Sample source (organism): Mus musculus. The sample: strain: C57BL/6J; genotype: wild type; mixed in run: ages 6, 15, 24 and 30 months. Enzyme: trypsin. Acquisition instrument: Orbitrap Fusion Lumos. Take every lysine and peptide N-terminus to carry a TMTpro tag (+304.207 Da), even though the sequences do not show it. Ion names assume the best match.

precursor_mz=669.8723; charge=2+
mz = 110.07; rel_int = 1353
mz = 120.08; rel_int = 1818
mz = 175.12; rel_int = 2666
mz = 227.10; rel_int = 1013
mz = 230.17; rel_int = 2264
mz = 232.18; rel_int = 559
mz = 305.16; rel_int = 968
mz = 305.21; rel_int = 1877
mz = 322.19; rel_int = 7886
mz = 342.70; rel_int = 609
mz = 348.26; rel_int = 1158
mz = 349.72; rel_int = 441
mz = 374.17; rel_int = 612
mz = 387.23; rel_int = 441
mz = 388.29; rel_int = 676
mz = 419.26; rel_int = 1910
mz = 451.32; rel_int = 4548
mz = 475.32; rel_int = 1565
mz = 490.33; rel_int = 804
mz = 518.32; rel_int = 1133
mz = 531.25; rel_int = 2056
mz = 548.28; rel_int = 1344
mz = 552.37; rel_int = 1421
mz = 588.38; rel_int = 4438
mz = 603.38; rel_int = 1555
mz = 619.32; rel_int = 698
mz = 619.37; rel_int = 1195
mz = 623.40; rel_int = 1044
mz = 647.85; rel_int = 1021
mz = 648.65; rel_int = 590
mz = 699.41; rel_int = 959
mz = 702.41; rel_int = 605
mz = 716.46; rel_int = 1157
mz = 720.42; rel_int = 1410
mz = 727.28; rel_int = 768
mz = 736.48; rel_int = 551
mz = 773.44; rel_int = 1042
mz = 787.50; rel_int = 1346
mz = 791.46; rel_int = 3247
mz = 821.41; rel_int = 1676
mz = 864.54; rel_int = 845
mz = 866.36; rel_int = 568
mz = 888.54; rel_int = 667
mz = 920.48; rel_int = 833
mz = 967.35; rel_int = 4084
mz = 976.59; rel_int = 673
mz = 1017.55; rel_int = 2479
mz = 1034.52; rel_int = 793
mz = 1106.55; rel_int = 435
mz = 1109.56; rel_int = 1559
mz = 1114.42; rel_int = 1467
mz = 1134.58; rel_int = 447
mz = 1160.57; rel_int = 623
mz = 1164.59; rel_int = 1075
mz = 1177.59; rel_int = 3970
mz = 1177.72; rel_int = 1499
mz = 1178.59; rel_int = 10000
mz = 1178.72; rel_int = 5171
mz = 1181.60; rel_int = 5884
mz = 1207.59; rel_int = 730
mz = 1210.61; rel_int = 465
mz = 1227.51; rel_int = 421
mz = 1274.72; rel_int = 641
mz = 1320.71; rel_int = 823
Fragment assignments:
* 322.19 = y2
* 791.46 = b5
* 175.12 = y1
* 1017.55 = b7
* 531.25 = y4-NH3
* 419.26 = b1
* 305.21 = cleaved tag
* 120.08 = imm F
* 821.41 = y7
* 720.42 = b4
* 548.28 = y4
* 619.37 = b3
* 518.32 = b2
* 773.44 = b5-H2O
* 305.16 = y2-NH3
* 920.48 = y8
* 490.33 = a2
* 619.32 = y5
* 374.17 = int PEF
* 702.41 = b4-H2O
ID: NVTTAPEFR (0.99)
Calculated monoisotopic mass: 1337.7264 Da
Explained intensity: 33%
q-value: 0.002
Source protein: Cytochrome b-c1 complex subunit 2, mitochondrial (Uqcrc2, Q9DB77)
Peptide ends: one end was not made by the enzyme
Order taken from the database: P6-E7